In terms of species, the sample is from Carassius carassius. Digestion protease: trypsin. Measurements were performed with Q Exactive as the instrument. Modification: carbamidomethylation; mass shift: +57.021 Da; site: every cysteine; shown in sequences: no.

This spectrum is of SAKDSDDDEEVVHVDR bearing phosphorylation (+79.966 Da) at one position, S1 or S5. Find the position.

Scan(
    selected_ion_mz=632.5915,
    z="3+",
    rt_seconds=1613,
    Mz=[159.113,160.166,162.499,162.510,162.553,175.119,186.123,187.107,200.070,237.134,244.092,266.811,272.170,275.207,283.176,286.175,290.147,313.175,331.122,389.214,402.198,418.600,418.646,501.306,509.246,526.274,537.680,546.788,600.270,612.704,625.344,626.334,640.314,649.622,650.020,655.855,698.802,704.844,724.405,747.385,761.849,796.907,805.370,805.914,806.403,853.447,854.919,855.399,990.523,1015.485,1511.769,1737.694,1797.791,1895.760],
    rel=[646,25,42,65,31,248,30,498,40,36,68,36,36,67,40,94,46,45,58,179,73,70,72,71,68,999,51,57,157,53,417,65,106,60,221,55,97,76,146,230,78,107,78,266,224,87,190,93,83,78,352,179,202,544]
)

The assignment to S5 agrees with b4 at 402.198 and y14 at 1737.694, while the assignment to S1 does not. The site is S5, that is, SAKDS[Phospho]DDDEEVVHVDR.

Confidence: 0.98
Assignments: y1 (175.12), y2 (290.15), y3 (389.21), y4 (526.27), y5 (625.34), y5++ (313.18), y6 (724.41), y7 (853.45), y14 (1737.69), b4 (402.20), y4-NH3 (509.25), y12-H3PO4++ (698.80), parent (1895.76)